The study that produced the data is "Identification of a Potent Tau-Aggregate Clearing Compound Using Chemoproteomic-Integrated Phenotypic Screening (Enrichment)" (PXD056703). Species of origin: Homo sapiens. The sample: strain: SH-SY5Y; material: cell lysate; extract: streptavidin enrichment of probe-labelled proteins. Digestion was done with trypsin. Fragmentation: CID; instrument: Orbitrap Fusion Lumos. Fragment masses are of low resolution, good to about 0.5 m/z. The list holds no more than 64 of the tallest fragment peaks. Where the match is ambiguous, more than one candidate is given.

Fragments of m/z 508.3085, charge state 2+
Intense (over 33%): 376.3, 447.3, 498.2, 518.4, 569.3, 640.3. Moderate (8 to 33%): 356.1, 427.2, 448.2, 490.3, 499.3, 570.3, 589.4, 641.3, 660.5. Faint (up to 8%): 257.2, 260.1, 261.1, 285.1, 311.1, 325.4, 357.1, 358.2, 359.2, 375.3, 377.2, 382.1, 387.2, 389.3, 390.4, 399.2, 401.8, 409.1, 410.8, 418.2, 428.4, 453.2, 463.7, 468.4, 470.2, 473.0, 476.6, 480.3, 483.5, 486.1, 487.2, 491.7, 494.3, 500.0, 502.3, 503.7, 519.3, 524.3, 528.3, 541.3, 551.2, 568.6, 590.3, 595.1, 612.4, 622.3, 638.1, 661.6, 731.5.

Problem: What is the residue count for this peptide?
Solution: Residues: 10.

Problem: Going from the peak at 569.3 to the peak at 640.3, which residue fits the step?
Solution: The separation is 71.0, consistent with alanine (A) at residue mass 71.0.

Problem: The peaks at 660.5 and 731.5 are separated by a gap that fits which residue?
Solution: The gap comes to 71.0. The residue that fits is alanine (A), residue mass 71.0.

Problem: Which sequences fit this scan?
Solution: AAAAAAAAAK(tmt) (confident)

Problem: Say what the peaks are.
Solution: y1 at 376.3, y2 at 447.3, b9 at 640.3, b8 at 569.3, y3 at 518.4, b7 at 498.2, b6 at 427.2, y4 at 589.4, y5 at 660.5, y2 13C at 448.2, b5 at 356.1, b9 13C at 641.3, b8 13C at 570.3, y3 13C at 519.3, y1 13C at 377.2, y4 13C at 590.3, b4 at 285.1, y1-NH3 at 359.2, b8-H2O at 551.2, y6 at 731.5, a8 at 541.3, b9-H2O at 622.3, y5 13C at 661.6, b5 13C at 357.1

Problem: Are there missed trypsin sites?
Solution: Missed sites: 0.

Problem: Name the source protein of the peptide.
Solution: Large ribosomal subunit protein eL14 (RPL14, P50914), residues 151 to 160 (other genes whose proteins hold it: 5).